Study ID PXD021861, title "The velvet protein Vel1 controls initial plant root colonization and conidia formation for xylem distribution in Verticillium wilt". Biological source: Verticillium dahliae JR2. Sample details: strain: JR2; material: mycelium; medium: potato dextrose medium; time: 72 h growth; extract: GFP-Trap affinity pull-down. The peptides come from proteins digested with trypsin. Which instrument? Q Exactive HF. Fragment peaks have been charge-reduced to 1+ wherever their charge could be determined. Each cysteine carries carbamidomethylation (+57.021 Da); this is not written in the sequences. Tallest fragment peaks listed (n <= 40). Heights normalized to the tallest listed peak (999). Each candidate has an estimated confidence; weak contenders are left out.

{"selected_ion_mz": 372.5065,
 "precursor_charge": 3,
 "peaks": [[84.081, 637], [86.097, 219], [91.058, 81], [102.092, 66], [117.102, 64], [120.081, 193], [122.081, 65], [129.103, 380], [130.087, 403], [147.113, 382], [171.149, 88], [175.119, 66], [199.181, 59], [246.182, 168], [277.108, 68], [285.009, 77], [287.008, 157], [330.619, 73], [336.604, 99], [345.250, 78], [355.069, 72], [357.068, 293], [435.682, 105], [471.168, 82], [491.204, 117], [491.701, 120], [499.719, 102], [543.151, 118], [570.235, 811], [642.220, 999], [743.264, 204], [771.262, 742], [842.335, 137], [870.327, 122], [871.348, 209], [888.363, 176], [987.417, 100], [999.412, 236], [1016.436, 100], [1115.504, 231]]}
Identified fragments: b6 at 642.22, b7 at 771.26, K-NH3 immonium at 84.08, y1-NH3 at 130.09, y1 at 147.11, y1-H2O at 129.10, y9-NH3 at 999.41, precursor at 1115.50, y8-NH3 at 871.35, a7 at 743.26, F immonium at 120.08, y2 at 246.18, a8 at 842.34, b8 at 870.33, y9-H2O++ at 499.72, y9 at 1016.44, y3 at 345.25
Putative IDs:
#1 VQFGGDEVVK, carrying a calcium ion in place of two protons (+37.947 Da) at an undetermined site [very likely, 90%]
Measured neutral mass: 1114.498 Da